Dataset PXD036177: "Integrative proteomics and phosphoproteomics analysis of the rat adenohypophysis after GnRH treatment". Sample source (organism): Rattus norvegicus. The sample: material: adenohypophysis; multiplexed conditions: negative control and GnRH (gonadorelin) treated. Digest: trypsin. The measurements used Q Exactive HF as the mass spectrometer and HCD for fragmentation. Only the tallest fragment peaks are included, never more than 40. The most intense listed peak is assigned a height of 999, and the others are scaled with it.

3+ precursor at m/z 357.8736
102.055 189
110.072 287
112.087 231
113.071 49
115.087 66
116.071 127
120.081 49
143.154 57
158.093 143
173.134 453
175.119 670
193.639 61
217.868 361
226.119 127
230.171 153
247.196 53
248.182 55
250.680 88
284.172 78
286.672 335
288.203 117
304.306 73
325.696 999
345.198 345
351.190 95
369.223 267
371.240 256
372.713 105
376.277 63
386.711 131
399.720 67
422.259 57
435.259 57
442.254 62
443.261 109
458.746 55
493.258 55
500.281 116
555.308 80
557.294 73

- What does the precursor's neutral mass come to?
  1070.599 Da, calculated as (m/z − 1.00728) × 3.

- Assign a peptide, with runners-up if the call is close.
  1. [TMT6plex]-RADEPVR (0.90)

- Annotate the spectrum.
  102.055 imm E; 112.087 imm R-NH3; 158.093 y1-NH3; 175.119 y1; 193.639 b1(2+); 230.171 tag ion; 286.672 b3(2+); 351.190 b4(2+); 371.240 y3; 399.720 b5(2+); 500.281 y4; 555.308 b3-NH3

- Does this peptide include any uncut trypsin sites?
  The chain stayed uncut after R1, which makes 1.

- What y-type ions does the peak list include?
  y1, y3 and y4.

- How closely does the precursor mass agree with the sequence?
  Error in ppm: -4.3 (calculated m/z 357.8751).